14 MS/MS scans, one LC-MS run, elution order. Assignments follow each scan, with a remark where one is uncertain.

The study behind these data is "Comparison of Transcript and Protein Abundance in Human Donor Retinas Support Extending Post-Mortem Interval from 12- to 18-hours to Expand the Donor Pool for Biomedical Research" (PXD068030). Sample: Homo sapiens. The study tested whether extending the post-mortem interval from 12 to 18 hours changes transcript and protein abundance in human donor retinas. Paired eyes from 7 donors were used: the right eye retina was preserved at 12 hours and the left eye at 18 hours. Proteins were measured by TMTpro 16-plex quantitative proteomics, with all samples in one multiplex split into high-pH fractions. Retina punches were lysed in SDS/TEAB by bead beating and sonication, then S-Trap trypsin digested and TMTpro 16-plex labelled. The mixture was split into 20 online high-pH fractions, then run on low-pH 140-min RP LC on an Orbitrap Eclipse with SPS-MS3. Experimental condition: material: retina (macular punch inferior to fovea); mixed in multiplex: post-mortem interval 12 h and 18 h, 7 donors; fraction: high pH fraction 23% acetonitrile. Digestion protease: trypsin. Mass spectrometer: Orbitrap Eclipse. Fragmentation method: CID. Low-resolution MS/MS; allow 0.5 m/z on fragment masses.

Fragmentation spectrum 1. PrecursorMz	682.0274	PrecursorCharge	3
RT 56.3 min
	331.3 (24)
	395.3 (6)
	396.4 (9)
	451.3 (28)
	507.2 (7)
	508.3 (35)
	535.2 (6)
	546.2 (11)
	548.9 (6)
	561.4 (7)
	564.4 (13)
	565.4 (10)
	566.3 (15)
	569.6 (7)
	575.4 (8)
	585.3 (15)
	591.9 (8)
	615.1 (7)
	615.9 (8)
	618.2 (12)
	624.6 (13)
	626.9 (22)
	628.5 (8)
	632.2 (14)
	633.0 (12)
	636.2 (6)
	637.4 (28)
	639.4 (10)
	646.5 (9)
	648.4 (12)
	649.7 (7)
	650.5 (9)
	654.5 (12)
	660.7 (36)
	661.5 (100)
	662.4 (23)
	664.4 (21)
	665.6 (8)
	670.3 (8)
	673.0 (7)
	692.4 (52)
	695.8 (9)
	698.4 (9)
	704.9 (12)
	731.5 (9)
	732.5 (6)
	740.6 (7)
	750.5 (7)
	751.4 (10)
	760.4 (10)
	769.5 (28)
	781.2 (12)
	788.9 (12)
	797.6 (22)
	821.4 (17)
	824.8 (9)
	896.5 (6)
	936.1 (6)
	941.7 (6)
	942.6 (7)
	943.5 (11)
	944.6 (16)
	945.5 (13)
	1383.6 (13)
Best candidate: [+304.2071]-AGLN[+0.9840]C[+57.0215]STENMPIK[+304.2071], probability 50% / [+304.2071]-AGLNC[+57.0215]STEN[+0.9840]MPIK[+304.2071], probability 45%
Positional isomers that this scan does not fully resolve.
From protein: Eukaryotic translation initiation factor 2 subunit 1 (EIF2S1, P05198)
Labelled peaks (best match): 331.3 (y3++ or b4++) | 451.3 (y1) | 564.4 (y2) | 626.9 (b9++) | 661.5 (y3) | 662.4 (y3 iso1) | 692.4 (b10++ or y9++) | 797.6 (b12++ or y11-H2O++) | 821.4 (b5) | 1383.6 (b10 or y9)

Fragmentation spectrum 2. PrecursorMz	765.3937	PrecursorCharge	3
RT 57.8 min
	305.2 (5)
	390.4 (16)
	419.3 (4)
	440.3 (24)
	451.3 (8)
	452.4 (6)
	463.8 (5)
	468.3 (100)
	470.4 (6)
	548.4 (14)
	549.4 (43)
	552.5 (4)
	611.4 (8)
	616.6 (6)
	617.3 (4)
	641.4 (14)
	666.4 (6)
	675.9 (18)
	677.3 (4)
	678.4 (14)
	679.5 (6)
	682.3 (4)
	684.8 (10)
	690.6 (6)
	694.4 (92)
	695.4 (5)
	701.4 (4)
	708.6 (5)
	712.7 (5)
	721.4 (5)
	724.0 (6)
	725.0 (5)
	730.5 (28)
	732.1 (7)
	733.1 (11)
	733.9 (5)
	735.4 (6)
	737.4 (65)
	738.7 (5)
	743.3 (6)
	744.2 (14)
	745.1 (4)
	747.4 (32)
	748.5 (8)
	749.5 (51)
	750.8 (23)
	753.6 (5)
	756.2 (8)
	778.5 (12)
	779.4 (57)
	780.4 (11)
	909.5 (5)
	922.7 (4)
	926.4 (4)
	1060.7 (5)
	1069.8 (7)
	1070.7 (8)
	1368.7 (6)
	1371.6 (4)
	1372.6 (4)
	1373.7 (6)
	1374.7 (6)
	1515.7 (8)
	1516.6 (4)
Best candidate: [+304.2071]-SSTVVMQDESFPAC[+57.0215]K[+304.2071], probability 99%
Modified residues: a TMTpro tag on the N-terminus, carbamidomethylation on C14 and a TMTpro tag on K15; Intensity explained: 24%; Cleavages seen: 7 of 14; Residues the ladder does not order: S1-V5, M6-E9
Labelled peaks: 390.4 (y4++) | 463.8 (y5++) | 611.4 (y2) | 641.4 (b9++) | 675.9 (b10-H2O++) | 682.3 (y3) | 749.5 (b11-H2O++) | 778.5 (b5) | 779.4 (y4) | 780.4 (y4 iso1) | 922.7 (b14++) | 926.4 (y5) | 1368.7 (b10) | 1515.7 (b11)

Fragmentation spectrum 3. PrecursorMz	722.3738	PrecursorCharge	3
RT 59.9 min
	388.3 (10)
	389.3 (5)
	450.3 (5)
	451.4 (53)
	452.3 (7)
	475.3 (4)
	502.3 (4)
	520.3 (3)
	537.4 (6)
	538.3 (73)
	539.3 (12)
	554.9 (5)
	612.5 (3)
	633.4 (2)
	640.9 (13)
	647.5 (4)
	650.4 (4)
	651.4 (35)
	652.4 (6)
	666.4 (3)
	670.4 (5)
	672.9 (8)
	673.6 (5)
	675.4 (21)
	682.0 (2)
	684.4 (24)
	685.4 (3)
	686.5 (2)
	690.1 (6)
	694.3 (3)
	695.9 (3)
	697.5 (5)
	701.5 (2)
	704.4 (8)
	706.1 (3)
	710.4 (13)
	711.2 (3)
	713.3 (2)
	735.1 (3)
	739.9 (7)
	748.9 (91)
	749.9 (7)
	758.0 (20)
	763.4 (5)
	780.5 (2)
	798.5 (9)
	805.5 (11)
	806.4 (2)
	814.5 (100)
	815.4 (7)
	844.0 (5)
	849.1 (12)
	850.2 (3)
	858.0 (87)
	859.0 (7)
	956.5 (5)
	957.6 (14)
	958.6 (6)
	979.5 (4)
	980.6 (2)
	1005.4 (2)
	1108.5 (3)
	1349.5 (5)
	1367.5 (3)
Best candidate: [+304.2071]-GIC[+57.0215]QSEEN[+0.9840]GSFLSK[+304.2071], probability 98%
Modified residues: a TMTpro tag on the N-terminus, carbamidomethylation on C3, deamidation on N8 and a TMTpro tag on K14; Intensity explained: 77%; Cleavages seen: 10 of 13; Residues the ladder does not order: G1-I2, C3-Q4, S5-E6
Labelled peaks: 451.4 (y1) | 452.3 (y1 iso1) | 475.3 (b2) | 538.3 (y2) | 539.3 (y2 iso1) | 554.9 (b7++) | 612.5 (b8++) | 633.4 (y3-H2O) | 640.9 (b9++) | 651.4 (y3) | 652.4 (y3 iso1) | 675.4 (b10-H2O++) | 684.4 (b10++) | 748.9 (b11-H2O++) | 758.0 (b11++) | 763.4 (b4) | 780.5 (y4-H2O) | 798.5 (y4) | 805.5 (b12-H2O++) | 814.5 (b12++) | 849.1 (b13-H2O++) | 858.0 (b13++) | 979.5 (b6) | 980.6 (b6 iso1) | 1108.5 (b7) | 1349.5 (b10-H2O) | 1367.5 (b10)

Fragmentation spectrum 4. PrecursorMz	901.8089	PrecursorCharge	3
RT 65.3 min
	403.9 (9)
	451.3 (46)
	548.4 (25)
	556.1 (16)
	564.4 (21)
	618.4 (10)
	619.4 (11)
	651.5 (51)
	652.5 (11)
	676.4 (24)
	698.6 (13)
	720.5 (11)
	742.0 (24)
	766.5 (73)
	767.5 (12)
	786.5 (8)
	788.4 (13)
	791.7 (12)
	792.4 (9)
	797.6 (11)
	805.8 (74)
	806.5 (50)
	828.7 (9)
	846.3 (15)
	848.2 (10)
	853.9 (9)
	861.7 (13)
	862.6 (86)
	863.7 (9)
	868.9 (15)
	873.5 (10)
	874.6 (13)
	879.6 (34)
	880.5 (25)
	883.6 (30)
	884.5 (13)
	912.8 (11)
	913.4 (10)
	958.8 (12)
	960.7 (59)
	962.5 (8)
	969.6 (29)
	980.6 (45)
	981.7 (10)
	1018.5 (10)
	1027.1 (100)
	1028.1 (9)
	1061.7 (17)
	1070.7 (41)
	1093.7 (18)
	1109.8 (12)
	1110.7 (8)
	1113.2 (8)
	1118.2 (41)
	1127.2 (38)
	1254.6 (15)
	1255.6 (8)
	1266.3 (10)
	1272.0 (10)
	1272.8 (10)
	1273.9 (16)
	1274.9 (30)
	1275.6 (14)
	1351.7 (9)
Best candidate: [+304.2071]-RTEDNQSSEMQLTIDSLK[+304.2071], probability 99%
Modified residues: a TMTpro tag on the N-terminus and a TMTpro tag on K18; Intensity explained: 67%; Cleavages seen: 11 of 17; From protein: Soluble lamin-associated protein of 75 kDa (FAM169A, Q9Y6X4); Residues the ladder does not order: R1-D4, N5-Q6, S7-E9
Labelled peaks: 403.9 (b4++) | 451.3 (y1) | 564.4 (y2) | 651.5 (y3) | 652.5 (y3 iso1) | 676.4 (b9++) | 742.0 (b10++) | 766.5 (y4) | 767.5 (y4 iso1) | 788.4 (b4-H2O) | 805.8 (b11++) | 806.5 (b4) | 828.7 (y12++) | 862.6 (b12++) | 879.6 (y5) | 880.5 (y5 iso1) | 912.8 (b13++) | 960.7 (b14-H2O++) | 969.6 (b14++) | 980.6 (y6) | 981.7 (y6 iso1) | 1027.1 (b15++) | 1070.7 (b16++) | 1093.7 (y7) | 1118.2 (b17-H2O++) | 1127.2 (b17++) | 1351.7 (b9)

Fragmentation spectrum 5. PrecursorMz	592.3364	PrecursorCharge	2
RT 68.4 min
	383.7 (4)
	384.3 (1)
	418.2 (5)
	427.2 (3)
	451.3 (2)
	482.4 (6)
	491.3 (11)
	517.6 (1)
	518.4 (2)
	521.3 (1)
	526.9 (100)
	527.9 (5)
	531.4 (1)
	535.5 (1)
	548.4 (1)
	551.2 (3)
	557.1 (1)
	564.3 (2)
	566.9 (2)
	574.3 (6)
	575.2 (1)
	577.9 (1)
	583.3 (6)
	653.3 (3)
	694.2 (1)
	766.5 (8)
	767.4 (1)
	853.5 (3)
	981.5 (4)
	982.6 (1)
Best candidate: [+304.2071]-ANYLSQAL, probability 90%
Modified residues: a TMTpro tag on the N-terminus; Intensity explained: 16%; Cleavages seen: 4 of 7; From protein: Aldehyde dehydrogenase, mitochondrial (ALDH2, P05091); Residues the ladder does not order: A1-Y3, A7-L8
Labelled peaks: 418.2 (y4) | 583.3 (precursor-H2O++) | 653.3 (b3) | 766.5 (b4) | 767.4 (b4 iso1) | 853.5 (b5) | 981.5 (b6) | 982.6 (b6 iso1)

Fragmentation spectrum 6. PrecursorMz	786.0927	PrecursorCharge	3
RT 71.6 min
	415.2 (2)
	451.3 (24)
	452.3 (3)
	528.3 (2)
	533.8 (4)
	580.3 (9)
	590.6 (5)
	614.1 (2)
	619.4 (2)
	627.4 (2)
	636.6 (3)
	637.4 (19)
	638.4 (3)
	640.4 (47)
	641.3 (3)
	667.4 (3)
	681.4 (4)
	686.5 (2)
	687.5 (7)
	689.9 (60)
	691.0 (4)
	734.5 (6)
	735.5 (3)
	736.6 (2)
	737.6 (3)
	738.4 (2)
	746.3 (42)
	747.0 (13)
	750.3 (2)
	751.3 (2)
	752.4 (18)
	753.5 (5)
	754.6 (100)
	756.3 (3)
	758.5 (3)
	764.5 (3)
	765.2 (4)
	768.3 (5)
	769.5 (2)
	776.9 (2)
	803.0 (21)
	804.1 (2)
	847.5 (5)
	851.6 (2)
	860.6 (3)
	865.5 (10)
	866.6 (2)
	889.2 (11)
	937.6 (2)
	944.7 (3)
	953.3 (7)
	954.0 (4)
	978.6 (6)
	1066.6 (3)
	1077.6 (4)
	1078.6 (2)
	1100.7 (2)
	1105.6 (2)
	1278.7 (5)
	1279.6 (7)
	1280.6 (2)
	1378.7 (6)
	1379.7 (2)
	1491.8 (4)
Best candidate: [+304.2071]-SGTNC[+57.0215]LENVVILN[+0.9840]GEK[+304.2071], probability 99%
Modified residues: a TMTpro tag on the N-terminus, carbamidomethylation on C5, deamidation on N13 and a TMTpro tag on K16; Intensity explained: 59%; Cleavages seen: 9 of 15; From protein: Brefeldin A-inhibited guanine nucleotide-exchange protein 1 (ARFGEF1, Q9Y6D6); Residues the ladder does not order: S1-L6, N8-V9
Labelled peaks: 451.3 (y1) | 452.3 (y1 iso1) | 580.3 (y2) | 619.4 (y3-H2O) | 637.4 (y3) | 638.4 (y3 iso1) | 640.4 (b9++) | 689.9 (b10++) | 734.5 (y4-H2O) | 746.3 (b11++) | 752.4 (y4) | 753.5 (y4 iso1) | 803.0 (b12++) | 860.6 (b13++) | 865.5 (y5) | 866.6 (y5 iso1) | 889.2 (b14++) | 937.6 (b6) | 978.6 (y6) | 1066.6 (b7) | 1077.6 (y7) | 1078.6 (y7 iso1) | 1279.6 (b9) | 1280.6 (b9 iso1) | 1378.7 (b10) | 1379.7 (b10 iso1) | 1491.8 (b11)

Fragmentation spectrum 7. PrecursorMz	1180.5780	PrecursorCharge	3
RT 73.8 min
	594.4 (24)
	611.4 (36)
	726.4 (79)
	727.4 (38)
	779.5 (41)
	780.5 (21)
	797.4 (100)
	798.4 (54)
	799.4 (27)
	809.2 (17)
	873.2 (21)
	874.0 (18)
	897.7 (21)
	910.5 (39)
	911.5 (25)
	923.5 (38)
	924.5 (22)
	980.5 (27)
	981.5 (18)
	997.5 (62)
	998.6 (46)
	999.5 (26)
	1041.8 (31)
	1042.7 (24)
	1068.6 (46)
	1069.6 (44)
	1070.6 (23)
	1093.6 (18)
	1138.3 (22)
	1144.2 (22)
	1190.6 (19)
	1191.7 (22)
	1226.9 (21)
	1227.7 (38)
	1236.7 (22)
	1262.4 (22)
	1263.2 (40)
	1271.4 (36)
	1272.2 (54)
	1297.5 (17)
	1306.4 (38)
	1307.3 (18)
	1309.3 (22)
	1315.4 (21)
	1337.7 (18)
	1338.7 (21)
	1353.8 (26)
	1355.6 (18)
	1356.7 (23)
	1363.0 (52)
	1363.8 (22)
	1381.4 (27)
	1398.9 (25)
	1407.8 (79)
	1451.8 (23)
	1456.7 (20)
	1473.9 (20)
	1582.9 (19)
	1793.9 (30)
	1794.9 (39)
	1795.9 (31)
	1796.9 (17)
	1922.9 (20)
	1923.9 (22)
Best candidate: [+304.2071]-AAFGQGSGPIM[+15.9949]LDEVQC[+57.0215]TGTEASLADC[+57.0215]K[+304.2071] via the M+2 peak, probability 70% / [+304.2071]-AAFGQ[+0.9840]GSGPIM[+15.9949]LDEVQC[+57.0215]TGTEASLADC[+57.0215]K[+304.2071] via the M+1 peak, probability 15% / [+304.2071]-AAFGQGSGPIM[+15.9949]LDEVQ[+0.9840]C[+57.0215]TGTEASLADC[+57.0215]K[+304.2071] via the M+1 peak, probability 5% / [+304.2071]-AAFGQGSGP[+15.9949]IMLDEVQC[+57.0215]TGTEASLADC[+57.0215]K[+304.2071] via the M+2 peak, probability 5%
From protein: Galectin-3-binding protein (LGALS3BP, Q08380)
Labelled peaks (best match): 594.4 (b3) | 611.4 (y2) | 726.4 (y3) | 727.4 (y3 iso1) | 779.5 (b5) | 780.5 (b5 iso1) | 797.4 (y4) | 798.4 (y4 iso1) | 809.2 (y12++) | 873.2 (y13++) | 897.7 (b15++) | 910.5 (y5) | 911.5 (y5 iso1) | 923.5 (b7) | 924.5 (b7 iso1) | 980.5 (b8) | 981.5 (b8 iso1) | 997.5 (y6) | 998.6 (y6 iso1) | 1041.8 (b17++) | 1068.6 (y7) | 1190.6 (b10) | 1262.4 (b22-H2O++) | 1271.4 (b22++) | 1337.7 (b11) | 1338.7 (y10-NH3) | 1355.6 (y10) | 1456.7 (y11) | 1793.9 (b15) | 1794.9 (b15 iso1)

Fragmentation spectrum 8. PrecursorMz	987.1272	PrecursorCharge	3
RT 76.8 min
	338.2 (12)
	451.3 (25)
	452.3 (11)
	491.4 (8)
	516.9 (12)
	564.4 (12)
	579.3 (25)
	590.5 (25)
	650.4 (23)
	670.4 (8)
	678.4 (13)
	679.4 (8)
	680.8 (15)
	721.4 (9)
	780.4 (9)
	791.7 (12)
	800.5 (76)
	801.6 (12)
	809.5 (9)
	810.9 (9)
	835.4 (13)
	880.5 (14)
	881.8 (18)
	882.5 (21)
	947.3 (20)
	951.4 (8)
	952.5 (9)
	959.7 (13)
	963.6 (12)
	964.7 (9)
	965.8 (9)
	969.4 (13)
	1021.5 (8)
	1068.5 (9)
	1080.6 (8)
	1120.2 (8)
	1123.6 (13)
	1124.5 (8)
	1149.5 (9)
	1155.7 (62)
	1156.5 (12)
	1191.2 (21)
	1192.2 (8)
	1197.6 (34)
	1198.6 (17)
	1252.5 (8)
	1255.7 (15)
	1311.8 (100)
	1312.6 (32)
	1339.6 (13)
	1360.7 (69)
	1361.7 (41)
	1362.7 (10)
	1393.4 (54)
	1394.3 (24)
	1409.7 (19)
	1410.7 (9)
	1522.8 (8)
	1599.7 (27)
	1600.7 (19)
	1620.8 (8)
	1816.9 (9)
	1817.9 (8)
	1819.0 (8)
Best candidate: [+304.2071]-MLEMATSEYPYSEC[+57.0215]QNAAQIYR, probability 99%
Modified residues: a TMTpro tag on the N-terminus and carbamidomethylation on C14; Intensity explained: 67%; Cleavages seen: 18 of 21; Residues the ladder does not order: M1-E3, P10-Y11
Labelled peaks: 338.2 (y2) | 451.3 (y3) | 491.4 (b6++) | 579.3 (y4) | 650.4 (y5) | 670.4 (y11++) | 678.4 (b3) | 721.4 (y6) | 800.5 (y13++) | 809.5 (b4) | 810.9 (b11++) | 835.4 (y7) | 880.5 (b5) | 881.8 (y14++) | 963.6 (y8) | 964.7 (y8 iso1) | 1068.5 (b7) | 1120.2 (b16++) | 1123.6 (y9) | 1124.5 (y9 iso1) | 1155.7 (b17++) | 1191.2 (b18++) | 1197.6 (b8) | 1198.6 (b8 iso1) | 1252.5 (y10) | 1311.8 (b20++) | 1339.6 (y11) | 1360.7 (b9) | 1361.7 (b9 iso1) | 1393.4 (b21++) | 1599.7 (y13) | 1600.7 (y13 iso1) | 1620.8 (b11)

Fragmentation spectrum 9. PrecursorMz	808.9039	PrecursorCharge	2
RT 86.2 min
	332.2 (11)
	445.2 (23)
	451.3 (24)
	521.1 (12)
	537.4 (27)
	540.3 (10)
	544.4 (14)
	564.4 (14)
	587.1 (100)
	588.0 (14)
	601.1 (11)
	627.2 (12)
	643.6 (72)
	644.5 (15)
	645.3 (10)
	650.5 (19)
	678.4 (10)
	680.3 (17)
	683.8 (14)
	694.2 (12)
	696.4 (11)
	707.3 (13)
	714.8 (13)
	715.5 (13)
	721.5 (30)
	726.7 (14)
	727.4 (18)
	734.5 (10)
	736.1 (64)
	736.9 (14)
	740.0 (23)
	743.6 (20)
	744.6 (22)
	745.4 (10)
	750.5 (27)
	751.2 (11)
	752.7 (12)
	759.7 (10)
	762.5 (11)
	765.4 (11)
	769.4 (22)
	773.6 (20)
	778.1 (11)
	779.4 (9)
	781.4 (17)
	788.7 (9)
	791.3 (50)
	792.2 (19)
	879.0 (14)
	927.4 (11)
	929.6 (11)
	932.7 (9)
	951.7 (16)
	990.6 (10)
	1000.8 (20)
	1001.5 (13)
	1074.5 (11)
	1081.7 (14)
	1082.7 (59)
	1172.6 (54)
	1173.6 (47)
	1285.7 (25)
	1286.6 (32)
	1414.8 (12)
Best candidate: [+304.2071]-IDDMM[+15.9949]FVLQGQ, probability 50%
Labelled peaks: 332.2 (y3) | 445.2 (y4) | 544.4 (y5) | 779.4 (b4) | 1172.6 (b7) | 1173.6 (b7 iso1) | 1285.7 (b8)

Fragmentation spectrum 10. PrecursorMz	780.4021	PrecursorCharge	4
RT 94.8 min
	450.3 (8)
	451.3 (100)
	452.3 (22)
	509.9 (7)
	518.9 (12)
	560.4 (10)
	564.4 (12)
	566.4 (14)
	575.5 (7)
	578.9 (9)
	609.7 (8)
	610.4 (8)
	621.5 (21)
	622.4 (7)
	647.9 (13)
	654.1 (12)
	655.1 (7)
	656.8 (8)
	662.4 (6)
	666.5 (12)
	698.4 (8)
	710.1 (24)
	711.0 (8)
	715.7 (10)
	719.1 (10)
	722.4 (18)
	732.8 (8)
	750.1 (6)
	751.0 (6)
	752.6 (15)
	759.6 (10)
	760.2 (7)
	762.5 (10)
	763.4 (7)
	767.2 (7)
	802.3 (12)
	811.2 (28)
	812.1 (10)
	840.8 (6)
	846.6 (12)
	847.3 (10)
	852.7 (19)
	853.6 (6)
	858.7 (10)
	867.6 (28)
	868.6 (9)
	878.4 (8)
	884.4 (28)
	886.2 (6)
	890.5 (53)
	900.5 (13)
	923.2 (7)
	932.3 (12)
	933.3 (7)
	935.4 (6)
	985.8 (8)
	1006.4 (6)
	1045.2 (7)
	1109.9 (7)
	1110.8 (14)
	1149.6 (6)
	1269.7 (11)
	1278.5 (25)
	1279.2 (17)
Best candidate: [+304.2071]-WNTDNTLGTEIAIEDQIC[+47.9847]QGLK[+304.2071], probability 40%
Labelled peaks: 451.3 (y1) | 452.3 (y1 iso1) | 564.4 (y2) | 621.5 (y3) | 622.4 (y3 iso1) | 750.1 (y10++) | 811.2 (b12++) | 858.7 (b13-H2O++) | 867.6 (b13++) | 900.5 (y5) | 923.2 (b14-H2O++) | 932.3 (b14++) | 935.4 (b5) | 985.8 (y15++) | 1278.5 (b20++)

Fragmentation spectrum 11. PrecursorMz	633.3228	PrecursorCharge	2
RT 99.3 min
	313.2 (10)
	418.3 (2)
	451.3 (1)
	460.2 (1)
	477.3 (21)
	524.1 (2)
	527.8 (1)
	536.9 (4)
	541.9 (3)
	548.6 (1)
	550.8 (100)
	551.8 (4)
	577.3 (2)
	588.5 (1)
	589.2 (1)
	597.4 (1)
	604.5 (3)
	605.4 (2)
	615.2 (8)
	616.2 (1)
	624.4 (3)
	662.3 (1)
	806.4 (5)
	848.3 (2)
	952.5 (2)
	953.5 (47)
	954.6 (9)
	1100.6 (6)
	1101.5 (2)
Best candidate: [+304.2071]-IGESDFFF, probability 99%
Modified residues: a TMTpro tag on the N-terminus; Intensity explained: 35%; Cleavages seen: 5 of 7; From protein: Retinol-binding protein 3 (RBP3, P10745); Residues the ladder does not order: G2-E3, S4-D5
Labelled peaks: 313.2 (y2) | 418.3 (b1) | 460.2 (y3) | 604.5 (b3) | 624.4 (precursor-H2O++) | 806.4 (b5) | 953.5 (b6) | 954.6 (b6 iso1) | 1100.6 (b7) | 1101.5 (b7 iso1)

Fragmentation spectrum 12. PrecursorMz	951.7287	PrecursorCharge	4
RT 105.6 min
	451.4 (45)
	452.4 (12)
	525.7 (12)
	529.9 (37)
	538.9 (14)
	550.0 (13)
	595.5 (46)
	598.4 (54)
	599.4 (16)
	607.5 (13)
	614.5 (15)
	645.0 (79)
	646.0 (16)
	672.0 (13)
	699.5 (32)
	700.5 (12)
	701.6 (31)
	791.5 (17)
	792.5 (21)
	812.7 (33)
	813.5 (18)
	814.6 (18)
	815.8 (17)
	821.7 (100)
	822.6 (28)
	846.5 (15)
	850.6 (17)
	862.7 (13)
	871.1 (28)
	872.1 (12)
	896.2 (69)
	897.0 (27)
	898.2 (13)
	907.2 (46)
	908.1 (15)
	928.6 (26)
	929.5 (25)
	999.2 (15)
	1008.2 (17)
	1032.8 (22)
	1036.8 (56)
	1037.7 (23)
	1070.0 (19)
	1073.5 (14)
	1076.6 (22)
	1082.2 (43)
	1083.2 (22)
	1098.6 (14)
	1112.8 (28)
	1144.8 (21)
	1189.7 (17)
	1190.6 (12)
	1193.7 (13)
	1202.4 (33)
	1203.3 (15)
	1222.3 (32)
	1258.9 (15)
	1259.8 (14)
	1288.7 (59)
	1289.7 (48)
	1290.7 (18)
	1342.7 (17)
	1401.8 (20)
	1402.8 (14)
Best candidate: [+304.2071]-SPEEVTELVLDNC[+57.0215]LC[+57.0215]VN[+0.9840]GEIEGLNDTFK[+304.2071], probability 85%
Modified residues: a TMTpro tag on the N-terminus, carbamidomethylation on C13, carbamidomethylation on C15, deamidation on N17 and a TMTpro tag on K28; Intensity explained: 52%; Cleavages seen: 14 of 27; From protein: Acidic leucine-rich nuclear phosphoprotein 32 family member E (ANP32E, Q9BTT0); Residues the ladder does not order: S1-V5, T6-E7, N12-C15, N17-I20, G22-L23, N24-D25
Labelled peaks: 451.4 (y1) | 452.4 (y1 iso1) | 550.0 (y7++) | 595.5 (b8++) | 598.4 (y2) | 599.4 (y2 iso1) | 614.5 (y8++) | 645.0 (b9++) | 699.5 (y3) | 700.5 (y3 iso1) | 701.6 (b10++) | 821.7 (y12++) | 846.5 (b5) | 871.1 (y13++) | 928.6 (y5) | 1032.8 (b15++) | 1076.6 (b7) | 1082.2 (b16++) | 1098.6 (y7) | 1144.8 (y17++) | 1189.7 (b8) | 1190.6 (b8 iso1) | 1202.4 (y18++) | 1258.9 (y19++) | 1288.7 (b9) | 1289.7 (b9 iso1) | 1401.8 (b10) | 1402.8 (b10 iso1)

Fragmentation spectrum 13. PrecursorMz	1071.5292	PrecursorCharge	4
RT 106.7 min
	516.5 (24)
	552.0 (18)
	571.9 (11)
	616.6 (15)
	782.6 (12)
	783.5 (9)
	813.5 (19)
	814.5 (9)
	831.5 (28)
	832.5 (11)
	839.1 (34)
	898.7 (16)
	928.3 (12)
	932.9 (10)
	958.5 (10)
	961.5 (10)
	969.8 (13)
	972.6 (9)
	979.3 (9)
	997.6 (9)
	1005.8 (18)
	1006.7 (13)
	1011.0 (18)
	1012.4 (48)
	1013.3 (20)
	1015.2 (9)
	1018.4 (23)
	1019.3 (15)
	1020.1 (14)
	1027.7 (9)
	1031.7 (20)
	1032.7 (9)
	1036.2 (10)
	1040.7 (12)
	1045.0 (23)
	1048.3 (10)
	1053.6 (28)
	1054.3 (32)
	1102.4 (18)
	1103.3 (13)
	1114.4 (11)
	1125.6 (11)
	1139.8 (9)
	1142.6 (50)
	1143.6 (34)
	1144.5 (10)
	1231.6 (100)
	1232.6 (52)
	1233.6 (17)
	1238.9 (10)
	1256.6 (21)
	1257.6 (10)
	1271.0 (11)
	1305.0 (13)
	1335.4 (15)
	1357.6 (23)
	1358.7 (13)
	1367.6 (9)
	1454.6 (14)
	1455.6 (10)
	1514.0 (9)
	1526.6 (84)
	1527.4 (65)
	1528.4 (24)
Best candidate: [+304.2071]-VMYDFAAEPGNNELTVNEGEIITITNPDVGGGWLEGR via the M+1 peak, probability 75% / [+304.2071]-VMYDFAAEPGNNELTVN[+0.9840]EGEIITITNPDVGGGWLEGR, probability 5% / [+304.2071]-VMYDFAAEPGNNELTVNEGEIITITN[+0.9840]PDVGGGWLEGR, probability 5%
From protein: Sorting nexin-9 (SNX9, Q9Y5X1)
Labelled peaks (best match): 571.9 (y11++) | 813.5 (b4) | 814.5 (b4 iso1) | 831.5 (y8) | 832.5 (y8 iso1) | 1031.7 (b6) | 1032.7 (b6 iso1) | 1142.6 (y11) | 1143.6 (y11 iso1) | 1231.6 (b8) | 1232.6 (b8 iso1) | 1256.6 (y12) | 1257.6 (y12 iso1) | 1271.0 (y24++) | 1335.4 (y25++) | 1357.6 (y13) | 1358.7 (y13 iso1) | 1514.0 (b25++) | 1526.6 (y29++)

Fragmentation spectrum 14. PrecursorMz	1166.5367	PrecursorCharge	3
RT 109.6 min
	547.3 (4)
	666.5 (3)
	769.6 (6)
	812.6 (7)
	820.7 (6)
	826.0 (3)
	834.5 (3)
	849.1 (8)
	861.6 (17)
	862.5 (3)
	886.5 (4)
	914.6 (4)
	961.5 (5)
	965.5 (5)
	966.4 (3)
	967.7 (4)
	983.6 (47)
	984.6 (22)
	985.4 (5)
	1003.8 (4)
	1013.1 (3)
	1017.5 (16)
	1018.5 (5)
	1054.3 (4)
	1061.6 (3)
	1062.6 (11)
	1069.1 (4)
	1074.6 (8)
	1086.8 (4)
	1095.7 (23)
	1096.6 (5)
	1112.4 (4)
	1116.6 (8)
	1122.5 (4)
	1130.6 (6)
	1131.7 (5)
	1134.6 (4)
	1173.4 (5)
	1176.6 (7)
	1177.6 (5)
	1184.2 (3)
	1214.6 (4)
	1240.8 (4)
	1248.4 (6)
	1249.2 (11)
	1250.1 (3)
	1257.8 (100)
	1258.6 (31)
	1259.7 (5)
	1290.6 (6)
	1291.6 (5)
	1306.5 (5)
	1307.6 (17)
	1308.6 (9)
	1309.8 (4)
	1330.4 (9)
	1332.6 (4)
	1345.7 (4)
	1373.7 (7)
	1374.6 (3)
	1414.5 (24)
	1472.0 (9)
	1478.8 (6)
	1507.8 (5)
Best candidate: [+304.2071]-LTFTM[+15.9949]GDQTYNEMGDVDQFPPPETWGSL via the M+1 peak, probability 90%
Modified residues: a TMTpro tag on the N-terminus and oxidation on M5; Intensity explained: 44%; Cleavages seen: 10 of 27; From protein: ADP-ribosylation factor-binding protein GGA1 (GGA1, Q9UJY5); Residues the ladder does not order: L1-F3, T4-M5, G6-Q8, T9-Y10, N11-E12, M13-D15, D17-Q18, P21-L28
Labelled peaks: 666.5 (b3) | 861.6 (b12++) | 886.5 (y8) | 914.6 (b5) | 965.5 (y9-H2O) | 966.4 (y9-H2O iso1) | 983.6 (y9) | 984.6 (y9 iso1) | 1013.1 (b15++) | 1062.6 (b16++) | 1130.6 (y10) | 1131.7 (y10 iso1) | 1184.2 (b18++) | 1214.6 (b8) | 1257.8 (b19++) | 1373.7 (y12) | 1374.6 (y12 iso1) | 1478.8 (b10)